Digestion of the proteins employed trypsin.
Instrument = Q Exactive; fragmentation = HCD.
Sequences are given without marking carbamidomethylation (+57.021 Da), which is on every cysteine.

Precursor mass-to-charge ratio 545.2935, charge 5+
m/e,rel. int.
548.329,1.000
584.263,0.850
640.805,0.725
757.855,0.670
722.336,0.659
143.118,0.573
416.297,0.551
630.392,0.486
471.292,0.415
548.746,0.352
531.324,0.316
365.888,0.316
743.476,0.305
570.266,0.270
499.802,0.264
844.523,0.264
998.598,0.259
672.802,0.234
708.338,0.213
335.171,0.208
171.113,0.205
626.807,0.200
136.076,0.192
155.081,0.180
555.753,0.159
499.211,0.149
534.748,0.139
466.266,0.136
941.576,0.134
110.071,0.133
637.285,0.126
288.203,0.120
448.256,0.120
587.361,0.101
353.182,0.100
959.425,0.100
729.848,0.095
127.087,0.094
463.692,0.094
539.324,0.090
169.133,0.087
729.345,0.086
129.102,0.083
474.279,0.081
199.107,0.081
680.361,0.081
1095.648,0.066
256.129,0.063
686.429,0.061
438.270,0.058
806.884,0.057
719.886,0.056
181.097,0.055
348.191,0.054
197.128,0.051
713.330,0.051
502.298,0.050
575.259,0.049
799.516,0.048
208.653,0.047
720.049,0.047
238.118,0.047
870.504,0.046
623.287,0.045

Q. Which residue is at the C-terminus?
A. Residue: lysine (K).

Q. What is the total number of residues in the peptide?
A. 24 residues long.

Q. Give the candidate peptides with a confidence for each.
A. GLEDCRLDHALYALPGPTIVDLRK
How sure: confident

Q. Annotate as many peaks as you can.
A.
110.071	H immonium
127.087	internal-PG-CO
129.102	y1-H2O+
136.076	Y immonium
143.118	a2+
155.081	internal-PG
171.113	b2+
181.097	internal-PT-H2O
199.107	internal-PT
208.653	y3++
238.118	internal-GPT-H2O
256.129	internal-GPT
348.191	internal-ALY
353.182	internal-PGPT
365.888	y10+++
416.297	y3+
466.266	internal-PGPTI
471.292	y8++
499.802	y9++
531.324	y4+
539.324	y10-H2O++
548.329	y10++
548.746	b9++
575.259	b10-H2O++
584.263	b10++
630.392	y5+
640.805	b11++
713.330	b12-H2O++
722.336	b12++
743.476	y6+
757.855	b13++
844.523	y7+
941.576	y8+
959.425	b8+
998.598	y9+
1095.648	y10+

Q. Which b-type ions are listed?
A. b2, b8, b9, b10, b11, b12 and b13.

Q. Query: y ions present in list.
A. y3, y4, y5, y6, y7, y8, y9 and y10.

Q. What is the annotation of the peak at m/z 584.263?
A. m/z 584.263 is due to b10++, that is, the first 10 residues (GLEDCRLDHA), charge 2+.

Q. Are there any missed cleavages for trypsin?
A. 2 (after R6 and R23).